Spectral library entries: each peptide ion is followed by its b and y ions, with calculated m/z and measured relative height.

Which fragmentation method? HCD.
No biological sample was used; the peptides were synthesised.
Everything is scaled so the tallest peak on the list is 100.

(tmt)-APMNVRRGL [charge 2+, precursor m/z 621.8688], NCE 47
Masse 301.207, Int. 100 b1
Masse 345.224, Int. 37 y3
Masse 398.260, Int. 10 b2
Masse 471.769, Int. 10 y8(2+)
Masse 501.326, Int. 9 y4
Masse 527.811, Int. 5 b7(2+)
Masse 529.301, Int. 23 b3
Masse 600.394, Int. 4 y5
Masse 643.344, Int. 44 b4
Masse 742.412, Int. 15 b5
Masse 898.513, Int. 7 b6
Masse 942.530, Int. 21 y8

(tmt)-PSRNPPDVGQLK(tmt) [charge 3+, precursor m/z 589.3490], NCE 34
Masse 285.682, Int. 12 b3(2+)
Masse 342.703, Int. 29 b4(2+)
Masse 376.276, Int. 18 y1
Masse 391.230, Int. 4 b5(2+)
Masse 439.756, Int. 2 b6(2+)
Masse 489.360, Int. 16 y2
Masse 493.298, Int. 1 y7(2+)
Masse 497.269, Int. 100 b7(2+)
Masse 541.824, Int. 16 y8(2+)
Masse 546.804, Int. 6 b8(2+)
Masse 570.356, Int. 3 b3
Masse 575.314, Int. 6 b9(2+)
Masse 617.418, Int. 5 y3
Masse 639.344, Int. 9 b10(2+)
Masse 674.440, Int. 15 y4
Masse 684.399, Int. 4 b4
Masse 695.886, Int. 3 b11(2+)
Masse 720.412, Int. 1 y11(2+)
Masse 773.508, Int. 29 y5
Masse 888.535, Int. 2 y6
Masse 985.588, Int. 3 y7
Masse 993.531, Int. 3 b7
Masse 1082.641, Int. 6 y8

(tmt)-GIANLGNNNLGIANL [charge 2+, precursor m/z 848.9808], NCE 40
Masse 132.102, Int. 5 y1
Masse 246.145, Int. 12 y2
Masse 287.192, Int. 15 b1
Masse 400.276, Int. 40 b2
Masse 471.313, Int. 38 b3
Masse 585.356, Int. 100 b4
Masse 698.440, Int. 56 b5
Masse 755.461, Int. 44 b6
Masse 869.504, Int. 36 b7
Masse 983.547, Int. 21 b8
Masse 1097.590, Int. 19 b9
Masse 1210.674, Int. 7 b10
Masse 1267.696, Int. 10 b11

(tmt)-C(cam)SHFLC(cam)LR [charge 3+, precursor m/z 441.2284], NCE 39
Masse 175.119, Int. 69 y1
Masse 288.203, Int. 16 y2
Masse 307.650, Int. 54 b3(2+)
Masse 381.184, Int. 21 b4(2+)
Masse 390.201, Int. 74 b1
Masse 437.726, Int. 5 b5(2+)
Masse 448.234, Int. 67 y3
Masse 466.742, Int. 2 y7(2+)
Masse 477.233, Int. 86 b2
Masse 561.318, Int. 100 y4
Masse 614.292, Int. 47 b3
Masse 708.386, Int. 66 y5
Masse 761.360, Int. 2 b4
Masse 845.445, Int. 2 y6
Masse 932.477, Int. 2 y7

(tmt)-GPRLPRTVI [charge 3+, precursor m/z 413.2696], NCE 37
Masse 132.102, Int. 47 y1
Masse 231.170, Int. 8 y2
Masse 270.676, Int. 100 b3(2+)
Masse 287.192, Int. 76 b1
Masse 293.190, Int. 5 y5(2+)
Masse 327.218, Int. 98 b4(2+)
Masse 375.745, Int. 8 b5(2+)
Masse 453.795, Int. 6 b6(2+)
Masse 476.309, Int. 12 y8(2+)
Masse 488.319, Int. 8 y4
Masse 504.319, Int. 4 b7(2+)
Masse 540.346, Int. 19 b3
Masse 553.853, Int. 2 b8(2+)
Masse 585.372, Int. 93 y5
Masse 653.430, Int. 1 b4
Masse 698.456, Int. 24 y6
Masse 750.482, Int. 2 b5
Masse 906.583, Int. 1 b6

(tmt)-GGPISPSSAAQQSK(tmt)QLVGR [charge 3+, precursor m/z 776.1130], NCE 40
Masse 175.119, Int. 36 y1
Masse 232.140, Int. 23 y2
Masse 287.192, Int. 24 b1
Masse 331.209, Int. 12 y3
Masse 344.213, Int. 42 b2
Masse 441.266, Int. 13 b3
Masse 444.293, Int. 12 y4
Masse 465.308, Int. 4 y6(2+)
Masse 508.824, Int. 6 y7(2+)
Masse 554.350, Int. 67 b4
Masse 572.352, Int. 13 y5
Masse 572.854, Int. 6 y8(2+)
Masse 636.883, Int. 7 y9(2+)
Masse 641.382, Int. 100 b5
Masse 672.401, Int. 11 y10(2+)
Masse 707.920, Int. 6 y11(2+)
Masse 751.436, Int. 8 y12(2+)
Masse 794.952, Int. 6 y13(2+)
Masse 825.467, Int. 13 b7
Masse 843.478, Int. 29 y14(2+)
Masse 877.994, Int. 9 b14(2+)
Masse 886.994, Int. 24 y15(2+)
Masse 912.499, Int. 15 b8
Masse 929.609, Int. 6 y6
Masse 942.023, Int. 12 b15(2+)
Masse 943.536, Int. 4 y16(2+)
Masse 983.536, Int. 17 b9
Masse 992.063, Int. 8 y17(2+)
Masse 998.565, Int. 6 b16(2+)
Masse 1016.641, Int. 18 y7
Masse 1020.574, Int. 7 y18(2+)
Masse 1048.099, Int. 2 b17(2+)
Masse 1054.573, Int. 17 b10
Masse 1076.610, Int. 15 b18(2+)
Masse 1144.700, Int. 16 y8
Masse 1182.632, Int. 9 b11
Masse 1272.759, Int. 12 y9
Masse 1310.690, Int. 5 b12
Masse 1343.796, Int. 13 y10
Masse 1397.722, Int. 5 b13
Masse 1414.833, Int. 9 y11
Masse 1501.865, Int. 6 y12
Masse 1588.897, Int. 5 y13
Masse 1685.950, Int. 22 y14
Masse 1772.982, Int. 9 y15

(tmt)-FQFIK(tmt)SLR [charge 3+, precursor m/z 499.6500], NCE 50
Masse 175.119, Int. 98 y1
Masse 288.203, Int. 10 y2
Masse 366.750, Int. 1 y4(2+)
Masse 375.235, Int. 13 y3
Masse 377.239, Int. 62 b1
Masse 496.826, Int. 1 y6(2+)
Masse 505.297, Int. 100 b2
Masse 560.856, Int. 1 y7(2+)
Masse 561.857, Int. 5 b5(2+)
Masse 652.366, Int. 40 b3
Masse 732.493, Int. 3 y4
Masse 765.450, Int. 11 b4
Masse 845.577, Int. 2 y5
Masse 992.645, Int. 3 y6
Masse 1120.704, Int. 2 y7

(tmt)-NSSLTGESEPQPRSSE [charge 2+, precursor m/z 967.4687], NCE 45
Masse 148.060, Int. 6 y1
Masse 235.092, Int. 6 y2
Masse 322.124, Int. 5 y3
Masse 344.213, Int. 84 b1
Masse 431.245, Int. 64 b2
Masse 478.226, Int. 4 y4
Masse 518.277, Int. 94 b3
Masse 575.278, Int. 55 y5
Masse 631.361, Int. 49 b4
Masse 703.337, Int. 3 y6
Masse 732.409, Int. 27 b5
Masse 789.430, Int. 19 b6
Masse 800.390, Int. 100 y7
Masse 918.473, Int. 26 b7
Masse 929.432, Int. 3 y8
Masse 1005.505, Int. 15 b8
Masse 1016.464, Int. 15 y9
Masse 1134.548, Int. 13 b9
Masse 1145.507, Int. 2 y10
Masse 1202.528, Int. 7 y11
Masse 1303.576, Int. 4 y12
Masse 1416.660, Int. 3 y13
Masse 1503.692, Int. 2 y14

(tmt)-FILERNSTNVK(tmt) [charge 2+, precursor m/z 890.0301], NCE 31
Masse 376.276, Int. 100 y1
Masse 377.239, Int. 22 b1
Masse 475.344, Int. 16 y2
Masse 490.323, Int. 16 b2
Masse 524.309, Int. 41 y7(2+)
Masse 603.407, Int. 13 b3
Masse 652.862, Int. 14 b9(2+)
Masse 690.435, Int. 10 y4
Masse 702.396, Int. 13 b10(2+)
Masse 732.449, Int. 24 b4
Masse 777.467, Int. 12 y5
Masse 1047.611, Int. 22 y7
Masse 1176.653, Int. 9 y8
Masse 1289.737, Int. 12 y9
Masse 1403.784, Int. 32 b10

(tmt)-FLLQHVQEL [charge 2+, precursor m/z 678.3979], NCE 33
Masse 132.102, Int. 9 y1
Masse 261.145, Int. 2 y2
Masse 377.239, Int. 4 b1
Masse 389.203, Int. 10 y3
Masse 434.766, Int. 100 b5(2+)
Masse 484.300, Int. 43 b6(2+)
Masse 488.271, Int. 2 y4
Masse 490.323, Int. 9 b2
Masse 548.329, Int. 54 b7(2+)
Masse 603.407, Int. 14 b3
Masse 612.851, Int. 36 b8(2+)
Masse 625.330, Int. 5 y5
Masse 731.465, Int. 51 b4
Masse 868.524, Int. 20 b5
Masse 967.593, Int. 11 b6

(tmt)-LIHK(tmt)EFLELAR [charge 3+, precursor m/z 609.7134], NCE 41
Masse 175.119, Int. 100 y1
Masse 246.156, Int. 11 y2
Masse 297.202, Int. 8 b3(2+)
Masse 343.254, Int. 68 b1
Masse 359.240, Int. 30 y3
Masse 456.338, Int. 37 b2
Masse 475.831, Int. 14 b4(2+)
Masse 488.283, Int. 9 y4
Masse 540.352, Int. 30 b5(2+)
Masse 593.397, Int. 20 b3
Masse 601.367, Int. 15 y5
Masse 613.887, Int. 34 b6(2+)
Masse 617.871, Int. 16 y8(2+)
Masse 670.429, Int. 24 b7(2+)
Masse 686.401, Int. 35 y9(2+)
Masse 734.950, Int. 39 b8(2+)
Masse 742.943, Int. 27 y10(2+)
Masse 748.435, Int. 34 y6
Masse 791.492, Int. 8 b9(2+)
Masse 827.011, Int. 15 b10(2+)
Masse 877.478, Int. 28 y7
Masse 1234.736, Int. 7 y8
Masse 1371.795, Int. 5 y9

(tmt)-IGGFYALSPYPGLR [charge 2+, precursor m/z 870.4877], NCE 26
Masse 175.119, Int. 36 y1
Masse 343.254, Int. 100 b1
Masse 400.276, Int. 14 b2
Masse 442.277, Int. 18 y4
Masse 457.297, Int. 5 b3
Masse 604.366, Int. 21 b4
Masse 702.393, Int. 26 y6
Masse 767.429, Int. 22 b5
Masse 789.425, Int. 28 y7
Masse 838.466, Int. 37 b6
Masse 902.509, Int. 16 y8
Masse 951.550, Int. 29 b7
Masse 973.547, Int. 16 y9
Masse 1038.582, Int. 36 b8
Masse 1136.610, Int. 17 y10
Masse 1283.678, Int. 7 y11
Masse 1298.698, Int. 27 b10
Masse 1340.700, Int. 12 y12
Masse 1397.721, Int. 61 y13
Masse 1565.857, Int. 16 b13

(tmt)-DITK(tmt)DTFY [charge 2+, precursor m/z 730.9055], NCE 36
Masse 182.081, Int. 1 y1
Masse 329.150, Int. 2 y2
Masse 345.197, Int. 39 b1
Masse 458.281, Int. 17 b2
Masse 458.797, Int. 7 b4(2+)
Masse 516.310, Int. 100 b5(2+)
Masse 559.329, Int. 12 b3
Masse 566.834, Int. 24 b6(2+)
Masse 640.369, Int. 18 b7(2+)
Masse 902.482, Int. 8 y5
Masse 1003.530, Int. 11 y6
Masse 1031.614, Int. 1 b5
Masse 1116.614, Int. 12 y7

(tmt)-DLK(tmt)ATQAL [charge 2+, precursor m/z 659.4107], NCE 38
Masse 132.102, Int. 6 y1
Masse 203.139, Int. 3 y2
Masse 331.198, Int. 2 y3
Masse 345.197, Int. 33 b1
Masse 443.792, Int. 21 b4(2+)
Masse 458.281, Int. 10 b2
Masse 494.316, Int. 40 b5(2+)
Masse 558.345, Int. 100 b6(2+)
Masse 593.863, Int. 48 b7(2+)
Masse 815.539, Int. 4 b3
Masse 860.540, Int. 5 y6
Masse 886.576, Int. 3 b4
Masse 973.624, Int. 9 y7
Masse 987.624, Int. 3 b5
Masse 1115.682, Int. 1 b6